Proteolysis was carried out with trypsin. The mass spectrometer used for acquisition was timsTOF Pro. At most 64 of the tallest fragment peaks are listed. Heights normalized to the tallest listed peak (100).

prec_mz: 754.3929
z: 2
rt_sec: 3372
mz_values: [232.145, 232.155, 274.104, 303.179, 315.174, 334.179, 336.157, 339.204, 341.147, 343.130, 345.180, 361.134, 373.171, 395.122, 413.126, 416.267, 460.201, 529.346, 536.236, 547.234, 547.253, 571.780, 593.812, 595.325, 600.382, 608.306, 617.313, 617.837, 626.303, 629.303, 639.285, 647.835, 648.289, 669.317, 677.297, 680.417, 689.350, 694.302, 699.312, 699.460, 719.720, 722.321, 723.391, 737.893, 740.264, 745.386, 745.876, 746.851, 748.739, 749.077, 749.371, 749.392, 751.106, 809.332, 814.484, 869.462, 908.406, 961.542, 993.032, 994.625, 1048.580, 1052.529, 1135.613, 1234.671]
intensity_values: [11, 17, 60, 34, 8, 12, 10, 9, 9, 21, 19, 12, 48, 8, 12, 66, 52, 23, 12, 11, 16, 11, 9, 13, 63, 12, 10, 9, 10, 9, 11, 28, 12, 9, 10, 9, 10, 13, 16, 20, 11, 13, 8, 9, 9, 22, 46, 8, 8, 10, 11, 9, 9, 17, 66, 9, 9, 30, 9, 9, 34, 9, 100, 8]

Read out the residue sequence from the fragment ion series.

The neutral mass calculated from the precursor m/z 754.3929 and charge 2+ is 1506.771 Da.

The y series goes from the C-terminus, and its starting value is water plus a proton (19.018):
y? 303.179: +284.161 = possibly Q + R
y? 416.267: +113.088 = L/I
y? 529.346: +113.079 = L/I
y? 600.382: +71.036 = A
y? 699.460: +99.078 = V
y? 814.484: +115.024 = D
y? 961.542: +147.058 = F
y? 1048.580: +87.038 = S
y? 1135.613: +87.033 = S
y? 1234.671: +99.058 = V
Between the last y ion and the whole peptide (MH+): 273.11 = possibly S + W

The b series goes from the N-terminus, and its starting value is a proton (1.007):
b? 274.104: +273.097 = possibly S + W
b? 373.171: +99.067 = V
b? 460.201: +87.030 = S
b? 547.234: +87.033 = S
b? 694.302: +147.068 = F
b? 809.332: +115.030 = D
b? 908.406: +99.074 = V

Result: <273.097>VSSFDVALL<284.161>, incomplete where a mass is shown. Any L could be I.

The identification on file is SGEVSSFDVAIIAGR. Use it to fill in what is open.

273.097: SGE, 273.096 by calculation
284.161: AGR, 284.160 by calculation
Peptide mass: 1506.768 Da (calculated).

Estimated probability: 99%
Fragment assignments:
  303.179 y3
  416.267 y4
  529.346 y5
  600.382 y6
  699.460 y7
  814.484 y8
  961.542 y9
  1048.580 y10
  1135.613 y11
  1234.671 y12
  617.837 y12^2
  274.104 b3
  373.171 b4
  460.201 b5
  547.234 b6
  694.302 b7
  809.332 b8
  908.406 b9
  345.180 a4
  745.386 precursor-H2O^2
  745.876 precursor-NH3^2